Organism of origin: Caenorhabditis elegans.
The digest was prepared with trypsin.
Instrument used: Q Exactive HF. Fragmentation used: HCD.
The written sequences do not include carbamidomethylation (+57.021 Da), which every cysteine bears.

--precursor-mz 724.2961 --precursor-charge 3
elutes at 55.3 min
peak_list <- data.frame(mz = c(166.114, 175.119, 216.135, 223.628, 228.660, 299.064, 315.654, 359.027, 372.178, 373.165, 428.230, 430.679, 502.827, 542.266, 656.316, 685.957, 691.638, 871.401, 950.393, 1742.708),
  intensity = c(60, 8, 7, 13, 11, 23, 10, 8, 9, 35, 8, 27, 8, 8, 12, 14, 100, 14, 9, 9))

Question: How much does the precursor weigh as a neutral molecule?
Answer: It is 2169.866 Da, since (m/z − 1.00728) × 3 gives that value.

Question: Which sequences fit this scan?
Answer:
- RGDVNNSQVQDDDS(+79.97)DDRR - 0.99

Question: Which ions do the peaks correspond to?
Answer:
- 691.64: p-H3PO4³⁺
- 166.11: y2²⁺
- 373.17: y6-H3PO4²⁺
- 430.68: y7-H3PO4²⁺
- 871.40: b8
- 223.63: y3²⁺
- 656.32: b6
- 315.65: y5-H3PO4²⁺
- 1742.71: b16-H3PO4
- 372.18: b7²⁺
- 175.12: y1
- 542.27: b5
- 428.23: b4

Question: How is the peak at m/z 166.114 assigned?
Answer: m/z 166.114 = y2²⁺; the last 2 residues (RR), charge 2+.